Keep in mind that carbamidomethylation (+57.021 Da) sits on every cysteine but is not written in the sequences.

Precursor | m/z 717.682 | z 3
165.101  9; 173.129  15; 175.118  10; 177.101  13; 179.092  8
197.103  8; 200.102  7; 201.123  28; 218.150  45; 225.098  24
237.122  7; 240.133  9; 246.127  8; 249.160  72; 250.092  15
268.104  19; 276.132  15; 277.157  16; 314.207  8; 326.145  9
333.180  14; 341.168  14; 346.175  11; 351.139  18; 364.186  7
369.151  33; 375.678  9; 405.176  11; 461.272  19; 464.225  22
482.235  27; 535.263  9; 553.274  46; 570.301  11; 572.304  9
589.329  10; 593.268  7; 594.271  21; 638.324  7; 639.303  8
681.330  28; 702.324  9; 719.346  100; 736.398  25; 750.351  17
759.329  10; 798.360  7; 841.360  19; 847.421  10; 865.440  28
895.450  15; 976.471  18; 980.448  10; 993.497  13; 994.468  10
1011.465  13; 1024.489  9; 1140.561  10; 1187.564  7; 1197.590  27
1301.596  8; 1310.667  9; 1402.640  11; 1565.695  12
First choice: (+43.01)-SHTLAQCLGFQEFQKDAK
Estimated probability: 0.99
Elemental formula: C93H143N27O30S; Monoisotopic mass: 2150.0215 Da; Share of listed intensity explained: 51%; Bonds covered: 15 of 17; Taxon: Homo sapiens; Neutral mass: 2150.024 Da; Order not shown by the fragments: S1-H2, A17-K18
Fragment assignments: y2 218.150 | y3 333.180 | y4 461.272 | y5 589.329 | y6 736.398 | y7 865.440 | y8 993.497 | y9 1140.561 | y10 1197.590 | y11 1310.667 | b2 268.104 | b3 369.151 | b4 482.235 | b5 553.274 | b6 681.330 | b6^2 341.168 | b7 841.360 | b9 1011.465 | y2-NH3 201.123 | y5-NH3 572.304 | y8-NH3 976.471 | b2-H2O 250.092 | b3-H2O 351.139 | b4-H2O 464.225 | b5-H2O 535.263 | internal AQ 200.102 | internal FQ 276.132 | internal FQE 405.176

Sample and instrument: Source species: Homo sapiens. The sample: material: lung tissue; clinical group: adjacent non-tumor lung; method: label-free LC-MS/MS, Q Exactive, basic reversed-phase fractionation; fraction: bRPLC fraction 04. Protease used: trypsin. Peptides were fragmented with HCD.